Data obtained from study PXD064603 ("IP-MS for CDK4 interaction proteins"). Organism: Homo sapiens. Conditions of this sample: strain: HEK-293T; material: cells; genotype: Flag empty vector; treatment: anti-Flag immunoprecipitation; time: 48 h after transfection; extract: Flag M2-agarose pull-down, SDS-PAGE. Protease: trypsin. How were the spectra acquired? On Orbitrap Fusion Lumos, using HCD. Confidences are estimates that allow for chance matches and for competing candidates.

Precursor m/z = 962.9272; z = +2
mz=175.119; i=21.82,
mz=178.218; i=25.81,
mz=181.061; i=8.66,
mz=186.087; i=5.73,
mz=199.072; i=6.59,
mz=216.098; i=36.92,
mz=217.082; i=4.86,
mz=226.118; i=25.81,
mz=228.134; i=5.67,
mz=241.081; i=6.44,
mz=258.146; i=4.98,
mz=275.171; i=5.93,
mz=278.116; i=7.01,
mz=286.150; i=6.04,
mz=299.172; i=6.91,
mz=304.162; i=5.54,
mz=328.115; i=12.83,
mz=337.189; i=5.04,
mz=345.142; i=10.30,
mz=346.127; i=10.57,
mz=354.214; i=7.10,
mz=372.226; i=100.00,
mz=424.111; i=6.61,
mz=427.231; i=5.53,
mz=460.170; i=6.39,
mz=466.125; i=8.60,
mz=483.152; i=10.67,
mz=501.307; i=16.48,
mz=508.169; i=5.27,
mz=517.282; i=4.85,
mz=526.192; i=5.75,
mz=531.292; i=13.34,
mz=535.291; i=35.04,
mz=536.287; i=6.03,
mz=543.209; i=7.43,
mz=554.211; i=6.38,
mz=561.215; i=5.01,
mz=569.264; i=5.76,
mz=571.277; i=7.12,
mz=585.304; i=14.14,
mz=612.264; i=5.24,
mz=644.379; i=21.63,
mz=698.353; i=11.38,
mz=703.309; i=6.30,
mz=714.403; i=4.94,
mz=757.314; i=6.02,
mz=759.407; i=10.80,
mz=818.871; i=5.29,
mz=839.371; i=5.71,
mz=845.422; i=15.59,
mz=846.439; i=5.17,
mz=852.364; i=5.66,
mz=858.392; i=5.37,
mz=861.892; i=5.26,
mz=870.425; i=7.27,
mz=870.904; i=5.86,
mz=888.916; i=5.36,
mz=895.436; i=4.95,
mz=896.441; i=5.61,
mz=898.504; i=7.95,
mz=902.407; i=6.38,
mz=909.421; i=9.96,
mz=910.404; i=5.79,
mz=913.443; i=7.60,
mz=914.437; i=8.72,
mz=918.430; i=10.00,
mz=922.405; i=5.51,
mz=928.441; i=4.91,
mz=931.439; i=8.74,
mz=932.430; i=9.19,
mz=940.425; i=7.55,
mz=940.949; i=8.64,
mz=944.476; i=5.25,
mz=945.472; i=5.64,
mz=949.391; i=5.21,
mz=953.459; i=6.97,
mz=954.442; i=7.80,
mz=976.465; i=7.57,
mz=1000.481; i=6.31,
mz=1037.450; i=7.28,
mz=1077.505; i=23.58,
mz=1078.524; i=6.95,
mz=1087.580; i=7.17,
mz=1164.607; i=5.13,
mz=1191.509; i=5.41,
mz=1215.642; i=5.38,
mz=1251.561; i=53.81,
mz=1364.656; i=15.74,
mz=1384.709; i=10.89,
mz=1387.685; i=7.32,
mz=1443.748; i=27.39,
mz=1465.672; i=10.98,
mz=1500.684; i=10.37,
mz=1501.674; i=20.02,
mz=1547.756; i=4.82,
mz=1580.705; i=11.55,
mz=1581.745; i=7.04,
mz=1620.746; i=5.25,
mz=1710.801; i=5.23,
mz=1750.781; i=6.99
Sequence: SQEDTIC(+71.04)TMFYYPQK
Confidence: 90%
Molecular formula: C85H125N19O28S2 | Precursor error: +0.8 ppm | Intensity explained: 40% | Source protein: Tyrosine-protein phosphatase non-receptor type 13 (PTPN13, Q12923) | Protein positions: 1699-1713 | Species: Homo sapiens | Precursor neutral mass: 1923.840 Da | Order taken from the database: S1-Q2, Q14-K15
Ions assigned:
199.07 b2-NH3
216.10 b2
258.15 y2-NH3
275.17 y2
328.12 b3-NH3
345.14 b3
346.13 int(EDT)
354.21 y3-H2O
372.23 y3
460.17 b4
517.28 y4-H2O
535.29 y4
543.21 b5-H2O
554.21 int(C(+71.04)TMF)
561.22 b5
698.35 y5
845.42 y6
910.40 y14-H2O++
949.39 b8
976.47 y7
1077.51 y8
1251.56 y9
1364.66 y10
1465.67 y11
1580.71 y12